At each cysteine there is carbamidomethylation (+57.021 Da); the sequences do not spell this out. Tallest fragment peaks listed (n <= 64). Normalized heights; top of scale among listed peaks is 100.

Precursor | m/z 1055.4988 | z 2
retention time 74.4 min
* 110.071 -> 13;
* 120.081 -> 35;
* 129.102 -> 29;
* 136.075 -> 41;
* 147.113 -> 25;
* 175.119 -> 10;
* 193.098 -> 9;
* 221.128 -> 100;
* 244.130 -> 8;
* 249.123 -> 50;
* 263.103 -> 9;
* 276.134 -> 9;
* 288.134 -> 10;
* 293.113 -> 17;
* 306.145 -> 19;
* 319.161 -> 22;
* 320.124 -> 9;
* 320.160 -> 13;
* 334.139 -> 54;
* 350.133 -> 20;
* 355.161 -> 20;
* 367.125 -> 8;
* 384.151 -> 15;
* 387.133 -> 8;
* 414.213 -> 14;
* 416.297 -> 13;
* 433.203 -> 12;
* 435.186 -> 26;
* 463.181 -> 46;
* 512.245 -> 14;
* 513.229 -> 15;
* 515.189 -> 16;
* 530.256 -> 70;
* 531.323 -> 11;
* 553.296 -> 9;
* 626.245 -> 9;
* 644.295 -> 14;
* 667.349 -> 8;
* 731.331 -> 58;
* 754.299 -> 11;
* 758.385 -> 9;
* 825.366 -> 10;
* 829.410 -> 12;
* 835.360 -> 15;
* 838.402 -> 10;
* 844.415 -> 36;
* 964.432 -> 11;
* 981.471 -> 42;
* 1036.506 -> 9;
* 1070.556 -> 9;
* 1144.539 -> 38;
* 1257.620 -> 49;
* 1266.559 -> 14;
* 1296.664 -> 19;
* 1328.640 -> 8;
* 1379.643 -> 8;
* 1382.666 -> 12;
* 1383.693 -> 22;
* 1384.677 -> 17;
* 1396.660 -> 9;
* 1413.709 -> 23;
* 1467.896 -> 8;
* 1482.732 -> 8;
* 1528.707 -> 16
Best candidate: TFADFDGVLYHISNPNGDK
Confidence in the match: firm
Mass error: +1.3 ppm
Explained intensity: 66%
Bond coverage: 15 of 18
Observed mass: 2108.983 Da
Assigned peaks: 221.128 = a2; 530.256 = y5; 731.331 = y7; 334.139 = int. FAD; 249.123 = b2; 1257.620 = y11; 981.471 = y9; 136.075 = immonium Y; 1144.539 = y10; 844.415 = y8; 120.081 = immonium F; 129.102 = y1-H2O; 435.186 = b4; 147.113 = y1; 1413.709 = y13; 319.161 = y3; 835.360 = b8-H2O; 384.151 = int. PNGD; 513.229 = y5-NH3; 414.213 = int. LYH; 512.245 = y5-H2O; 644.295 = y6; 110.071 = immonium H; 320.160 = b3; 433.203 = y4; 754.299 = b7; 838.402 = y15(2+); 263.103 = int. DF; 320.124 = int. FDG; 244.130 = y2-H2O

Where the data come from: Species of origin: Homo sapiens. Sample conditions: clinical group: histologically normal; time: adult; material: B cells; extract: SDS-PAGE gel protein fractionation; method: gel fractionation, LTQ Orbitrap Elite; fraction: 18. The peptide ions were fragmented by HCD.